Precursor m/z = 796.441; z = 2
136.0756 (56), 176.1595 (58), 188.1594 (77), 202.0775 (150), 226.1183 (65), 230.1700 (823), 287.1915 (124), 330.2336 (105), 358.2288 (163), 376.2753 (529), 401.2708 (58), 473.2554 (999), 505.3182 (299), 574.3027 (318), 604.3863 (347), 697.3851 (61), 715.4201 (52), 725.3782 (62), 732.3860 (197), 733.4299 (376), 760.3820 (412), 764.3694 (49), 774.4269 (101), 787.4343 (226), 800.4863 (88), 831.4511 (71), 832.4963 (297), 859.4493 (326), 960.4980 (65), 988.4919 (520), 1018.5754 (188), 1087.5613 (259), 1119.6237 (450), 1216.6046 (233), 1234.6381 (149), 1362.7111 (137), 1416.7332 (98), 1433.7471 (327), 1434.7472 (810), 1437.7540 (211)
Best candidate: (+229.16)-GADTWVEVEK(+229.16) - 99%
Modified residues: a TMT 6/10/11-plex tag on the N-terminus and a TMT 6/10/11-plex tag on K10
Intensity explained: 74%
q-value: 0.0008
Precursor neutral mass: 1590.867 Da
Fragment assignments:
- cleaved tag, 230.1700
- b1, 287.1915
- a2, 330.2336
- b2, 358.2288
- y1, 376.2753
- b3, 473.2554
- y2, 505.3182
- b4, 574.3027
- y3, 604.3863
- y4-H2O, 715.4201
- a5, 732.3860
- y4, 733.4299
- b5, 760.3820
- parent-H2O++, 787.4343
- a6, 831.4511
- y5, 832.4963
- b6, 859.4493
- a7, 960.4980
- b7, 988.4919
- y6, 1018.5754
- b8, 1087.5613
- y7, 1119.6237
- b9, 1216.6046

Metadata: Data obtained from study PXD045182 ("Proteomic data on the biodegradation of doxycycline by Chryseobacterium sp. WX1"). Species of origin: Chryseobacterium sp. P567. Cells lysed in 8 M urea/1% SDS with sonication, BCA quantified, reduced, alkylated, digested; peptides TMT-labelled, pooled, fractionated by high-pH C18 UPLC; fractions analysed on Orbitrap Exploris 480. Sample conditions: strain: WX1; material: cells; time: 24 h; medium: doxycycline degradation medium. Digestion of the proteins employed trypsin. Acquisition: HCD on Orbitrap Exploris 480.